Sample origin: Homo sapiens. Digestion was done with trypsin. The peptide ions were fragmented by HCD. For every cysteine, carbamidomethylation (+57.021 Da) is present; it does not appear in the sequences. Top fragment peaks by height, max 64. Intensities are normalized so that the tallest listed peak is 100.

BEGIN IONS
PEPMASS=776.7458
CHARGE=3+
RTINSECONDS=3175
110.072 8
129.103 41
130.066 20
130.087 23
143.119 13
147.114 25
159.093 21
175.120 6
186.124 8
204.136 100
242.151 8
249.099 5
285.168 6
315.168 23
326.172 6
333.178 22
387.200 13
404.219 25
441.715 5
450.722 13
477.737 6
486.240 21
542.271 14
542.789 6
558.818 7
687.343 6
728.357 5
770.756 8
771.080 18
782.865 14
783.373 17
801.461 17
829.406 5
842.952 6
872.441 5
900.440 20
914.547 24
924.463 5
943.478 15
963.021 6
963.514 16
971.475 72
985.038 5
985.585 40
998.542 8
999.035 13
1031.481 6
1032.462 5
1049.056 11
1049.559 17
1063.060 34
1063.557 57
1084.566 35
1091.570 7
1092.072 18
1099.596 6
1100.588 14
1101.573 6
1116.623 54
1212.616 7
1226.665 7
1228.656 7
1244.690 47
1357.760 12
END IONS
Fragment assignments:
147.114 y1+ +K
204.136 y2+ +G
333.178 y3+ +E
404.219 y4+ +A
801.461 y7+ +RLQ
914.547 y8+ +I
985.585 y9+ +A
1116.623 y10+ +M
558.818 y10++
1244.690 y11+ +Q
1357.760 y12+ +I
1100.588 y19++
285.168 b2+ +QR
542.271 b4+ +QE
728.357 b5+ +W
829.406 b6+ +T
900.440 b7+ +A
450.722 b7++
971.475 b8+ +A
486.240 b8++
1084.566 b9+ +I
542.789 b9++
1212.616 b10+ +Q
963.021 b16++
998.542 b17++ +A
1063.060 b18++ +E
1091.570 b19++ +G
129.103 y1-H2O+
130.087 y1-NH3+
186.124 y2-H2O+
315.168 y3-H2O+
1099.596 y10-NH3+
1226.665 y11-H2O+
1092.072 y19-NH3++
441.715 b7-H2O++
872.441 a7+
943.478 a8+
770.756 prec-H2O+++
771.080 prec-NH3+++
242.151 int. IQ
159.093 imm. W
999.035 b17++ 13C
1063.557 b18++ 13C
Suggested sequence: QRQEWTAAIQMAIRLQAEGK
Estimated confidence: 0.99
Alternatives: none
Modifications: none | Calculated monoisotopic mass: 2327.2168 Da | Error: -0.5 ppm | Intensity explained: 82% | Species: Homo sapiens | Residues the ladder does not order: Q3-E4, R14-Q16